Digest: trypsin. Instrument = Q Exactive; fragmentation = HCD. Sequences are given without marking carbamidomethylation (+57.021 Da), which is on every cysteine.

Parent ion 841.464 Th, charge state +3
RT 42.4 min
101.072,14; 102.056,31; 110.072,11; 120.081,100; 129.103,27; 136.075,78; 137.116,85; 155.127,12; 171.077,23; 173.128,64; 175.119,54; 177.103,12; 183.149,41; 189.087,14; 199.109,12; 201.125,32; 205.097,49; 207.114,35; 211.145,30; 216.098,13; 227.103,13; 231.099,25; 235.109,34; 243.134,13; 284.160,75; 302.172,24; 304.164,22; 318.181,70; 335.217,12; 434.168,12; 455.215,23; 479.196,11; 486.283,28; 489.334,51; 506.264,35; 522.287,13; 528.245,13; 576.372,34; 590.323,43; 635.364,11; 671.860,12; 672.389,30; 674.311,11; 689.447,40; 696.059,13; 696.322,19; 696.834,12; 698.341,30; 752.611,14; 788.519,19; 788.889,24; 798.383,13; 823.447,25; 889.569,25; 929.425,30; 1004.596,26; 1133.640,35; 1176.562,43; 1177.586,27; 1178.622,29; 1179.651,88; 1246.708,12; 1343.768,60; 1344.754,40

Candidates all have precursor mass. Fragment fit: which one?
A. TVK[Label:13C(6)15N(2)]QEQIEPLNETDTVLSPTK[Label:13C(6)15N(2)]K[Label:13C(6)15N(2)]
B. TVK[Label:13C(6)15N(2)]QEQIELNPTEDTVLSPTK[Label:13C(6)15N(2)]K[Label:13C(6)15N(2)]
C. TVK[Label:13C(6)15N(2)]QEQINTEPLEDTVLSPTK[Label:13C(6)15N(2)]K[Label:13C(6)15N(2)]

Answer C: TVK[Label:13C(6)15N(2)]QEQINTEPLEDTVLSPTK[Label:13C(6)15N(2)]K[Label:13C(6)15N(2)]. Count the b and y ions that match: 8 for A, 9 for B and 12 for C.

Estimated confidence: 99%
Fragment assignments: 155.127 y_1+ +K[Label:13C(6)15N(2)] | 489.334 y_4+ +PTK[Label:13C(6)15N(2)] | 576.372 y_5+ +S | 689.447 y_6+ +L | 788.519 y_7+ +V | 889.569 y_8+ +T | 1004.596 y_9+ +D | 1133.640 y_10+ +E | 1246.708 y_11+ +L | 1343.768 y_12+ +P | 672.389 y_12++ | 201.125 b_2+ +TV | 137.116 y_1-H2O+ | 173.128 a_2+ | 335.217 PTK[Label:13C(6)15N(2)] internal | 455.215 PLED internal | 101.072 immonium Q | 102.056 immonium E